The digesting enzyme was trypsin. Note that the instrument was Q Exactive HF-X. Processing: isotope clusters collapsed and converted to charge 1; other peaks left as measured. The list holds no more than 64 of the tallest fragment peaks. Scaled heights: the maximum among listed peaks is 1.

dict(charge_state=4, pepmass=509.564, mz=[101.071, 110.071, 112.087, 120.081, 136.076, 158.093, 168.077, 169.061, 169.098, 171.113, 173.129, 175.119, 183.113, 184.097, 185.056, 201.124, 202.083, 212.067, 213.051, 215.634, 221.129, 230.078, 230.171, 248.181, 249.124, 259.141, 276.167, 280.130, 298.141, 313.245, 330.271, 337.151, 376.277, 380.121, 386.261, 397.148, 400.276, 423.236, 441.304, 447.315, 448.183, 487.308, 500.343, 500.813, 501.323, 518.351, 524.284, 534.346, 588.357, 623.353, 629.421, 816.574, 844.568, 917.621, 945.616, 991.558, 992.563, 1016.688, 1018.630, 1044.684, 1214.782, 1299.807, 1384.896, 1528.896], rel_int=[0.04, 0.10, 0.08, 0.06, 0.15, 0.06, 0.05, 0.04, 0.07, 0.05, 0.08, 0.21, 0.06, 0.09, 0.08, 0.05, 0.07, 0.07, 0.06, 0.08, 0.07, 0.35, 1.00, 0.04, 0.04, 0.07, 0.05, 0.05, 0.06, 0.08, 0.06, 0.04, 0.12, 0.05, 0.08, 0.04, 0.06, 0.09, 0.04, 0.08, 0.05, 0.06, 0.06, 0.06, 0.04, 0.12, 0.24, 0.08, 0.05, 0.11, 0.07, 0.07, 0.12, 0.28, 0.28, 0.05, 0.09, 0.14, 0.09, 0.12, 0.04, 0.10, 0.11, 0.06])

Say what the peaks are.
175.119 is y1 +R; 276.167 is y2 +T; 423.236 is y3 +F; 524.284 is y4 +T; 623.353 is y5 +V; 991.558 is y9; 201.124 is b2 +VT; 1044.684 is b5 +EK[+229.1629]K[+229.1629]; 1299.807 is b8 +PTG; 158.093 is y1-17; 259.141 is y2-17; 183.113 is b2-18; 173.129 is a2; 1016.688 is a5; 588.357 is internal TEK[+229.1629]; 844.568 is internal EK[+229.1629]K[+229.1629]; 945.616 is internal TEK[+229.1629]K[+229.1629]; 112.087 is imm. R-17; 120.081 is imm. F; 230.171 is intact tag

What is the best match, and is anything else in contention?
VTEK[+229.1629]K[+229.1629]PTGLVTFTR
Confidence: 99%

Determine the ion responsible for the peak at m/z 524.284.
The ion y4 gives the peak at m/z 524.284; it corresponds to the last 4 residues (TFTR), charge 1+.

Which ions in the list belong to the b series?
b2, b5 and b8.